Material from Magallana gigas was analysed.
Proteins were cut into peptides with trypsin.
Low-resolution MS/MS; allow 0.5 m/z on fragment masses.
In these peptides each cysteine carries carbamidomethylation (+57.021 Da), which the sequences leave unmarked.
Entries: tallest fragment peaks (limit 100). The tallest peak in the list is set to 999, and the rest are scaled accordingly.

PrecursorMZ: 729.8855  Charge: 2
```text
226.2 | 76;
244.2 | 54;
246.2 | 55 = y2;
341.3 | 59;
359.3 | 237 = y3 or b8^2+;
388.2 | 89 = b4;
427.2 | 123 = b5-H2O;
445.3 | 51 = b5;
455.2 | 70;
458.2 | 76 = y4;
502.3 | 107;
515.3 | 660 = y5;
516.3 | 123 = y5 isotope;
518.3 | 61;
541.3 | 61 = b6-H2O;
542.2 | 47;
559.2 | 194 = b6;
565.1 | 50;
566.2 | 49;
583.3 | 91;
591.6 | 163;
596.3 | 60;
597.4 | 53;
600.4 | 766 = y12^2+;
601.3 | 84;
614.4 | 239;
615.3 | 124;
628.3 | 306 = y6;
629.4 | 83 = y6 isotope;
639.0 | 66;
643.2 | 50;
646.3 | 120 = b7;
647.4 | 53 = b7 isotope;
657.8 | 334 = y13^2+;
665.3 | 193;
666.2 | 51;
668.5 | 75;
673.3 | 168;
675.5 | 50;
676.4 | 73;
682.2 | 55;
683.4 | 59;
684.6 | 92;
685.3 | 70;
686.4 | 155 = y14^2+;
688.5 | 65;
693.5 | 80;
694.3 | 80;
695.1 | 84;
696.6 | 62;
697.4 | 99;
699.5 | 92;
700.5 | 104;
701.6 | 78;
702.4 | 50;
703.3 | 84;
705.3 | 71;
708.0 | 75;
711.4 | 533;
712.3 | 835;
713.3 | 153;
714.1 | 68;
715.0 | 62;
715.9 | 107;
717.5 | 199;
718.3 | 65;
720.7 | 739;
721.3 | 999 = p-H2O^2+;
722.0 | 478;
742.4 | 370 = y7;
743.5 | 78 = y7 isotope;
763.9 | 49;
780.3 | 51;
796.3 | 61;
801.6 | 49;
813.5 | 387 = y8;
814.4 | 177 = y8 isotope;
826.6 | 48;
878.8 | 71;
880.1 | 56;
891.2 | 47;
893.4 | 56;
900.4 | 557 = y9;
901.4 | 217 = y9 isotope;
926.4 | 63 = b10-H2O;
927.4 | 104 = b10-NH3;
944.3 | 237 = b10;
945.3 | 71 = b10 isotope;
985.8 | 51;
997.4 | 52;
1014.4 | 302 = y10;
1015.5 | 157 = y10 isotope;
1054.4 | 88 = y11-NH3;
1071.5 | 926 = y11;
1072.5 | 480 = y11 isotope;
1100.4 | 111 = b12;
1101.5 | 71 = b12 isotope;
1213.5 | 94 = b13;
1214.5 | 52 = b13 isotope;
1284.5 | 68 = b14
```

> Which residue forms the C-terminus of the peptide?
R = arginine.

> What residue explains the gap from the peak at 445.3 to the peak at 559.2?
gap=113.9; residue=asparagine (N); residue mass=114.0

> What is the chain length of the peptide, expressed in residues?
15 residues.

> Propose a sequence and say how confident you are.
SGDKGNSANIGVIAR
Conf.: 99%
Lower-ranked matches: none